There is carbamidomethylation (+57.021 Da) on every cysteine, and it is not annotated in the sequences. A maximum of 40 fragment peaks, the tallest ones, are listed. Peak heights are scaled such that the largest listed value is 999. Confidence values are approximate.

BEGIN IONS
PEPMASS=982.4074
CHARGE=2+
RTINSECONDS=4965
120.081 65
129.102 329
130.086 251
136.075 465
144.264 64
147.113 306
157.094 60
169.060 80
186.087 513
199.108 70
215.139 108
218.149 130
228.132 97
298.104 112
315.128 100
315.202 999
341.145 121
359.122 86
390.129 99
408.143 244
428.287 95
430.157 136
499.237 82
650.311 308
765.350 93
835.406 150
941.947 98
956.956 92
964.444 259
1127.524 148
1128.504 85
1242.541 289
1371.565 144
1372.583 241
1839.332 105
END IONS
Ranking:
1. ANEDYEDYEYDELPAK (99%)
Molecular formula: C86H118N18O35
Calculated mass: 1962.8007 Da
Intensity explained: 67%
Bonds covered: 11 of 15
Measured neutral mass: 1962.800 Da
Peak assignments:
ion	m/z
y3	315.202
b2	186.087
imm. Y	136.075
y1-H2O	129.102
y1	147.113
y10	1242.541
y8	964.444
y1-NH3	130.086
y7	835.406
y9	1127.524
b4	430.157
y2	218.149
b3-NH3	298.104
b3	315.128
y4	428.287
int NED	359.122
b2-NH3	169.060

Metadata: The sample derives from Homo sapiens. The sample: method: Q Exactive, LC-MS/MS. The technique used to fragment the peptides was HCD.